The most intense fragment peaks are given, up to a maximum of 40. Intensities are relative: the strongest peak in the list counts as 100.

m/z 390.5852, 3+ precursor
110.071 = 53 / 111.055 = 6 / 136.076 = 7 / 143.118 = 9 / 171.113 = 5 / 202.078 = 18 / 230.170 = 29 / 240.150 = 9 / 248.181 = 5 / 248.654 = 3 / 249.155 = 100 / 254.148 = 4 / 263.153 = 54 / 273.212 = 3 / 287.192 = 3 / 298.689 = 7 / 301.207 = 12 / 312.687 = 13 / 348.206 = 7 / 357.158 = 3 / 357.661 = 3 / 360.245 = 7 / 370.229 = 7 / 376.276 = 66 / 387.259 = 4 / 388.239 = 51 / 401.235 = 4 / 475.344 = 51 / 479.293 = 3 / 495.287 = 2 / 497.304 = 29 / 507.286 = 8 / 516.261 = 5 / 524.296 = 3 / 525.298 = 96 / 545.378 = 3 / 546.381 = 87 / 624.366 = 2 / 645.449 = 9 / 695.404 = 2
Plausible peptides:
1) [TMT6plex]-ASHVAVK[TMT6plex] [0.99]
Modified residues: a TMT 6/10/11-plex tag on the N-terminus and a TMT 6/10/11-plex tag on K7; Monoisotopic mass: 1168.7334 Da; Precursor error: +0.3 ppm; Intensity explained: 76%; Cleavages seen: 6 of 6; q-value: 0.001; Precursor neutral mass: 1168.734 Da; Order not fixed by the main ion series: none
Marked peaks: 525.30 -> b3; 546.38 -> y3; 376.28 -> y1; 263.15 -> b3²⁺; 110.07 -> imm. H; 475.34 -> y2; 388.24 -> b2; 230.17 -> intact tag; 497.30 -> a3; 312.69 -> b4²⁺; 301.21 -> b1; 645.45 -> y4; 143.12 -> VA-CO internal; 507.29 -> b3-H2O; 370.23 -> b2-H2O; 348.21 -> b5²⁺; 360.25 -> a2; 171.11 -> VA internal; 254.15 -> b3-H2O²⁺; 273.21 -> a1; 624.37 -> b4; 695.40 -> b5

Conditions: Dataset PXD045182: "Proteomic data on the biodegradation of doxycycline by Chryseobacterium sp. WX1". Species: Chryseobacterium sp. P567. Sample details: strain: WX1; material: cells; time: 24 h; medium: doxycycline degradation medium. Digestion enzyme: trypsin. Measured on Orbitrap Exploris 480 (HCD).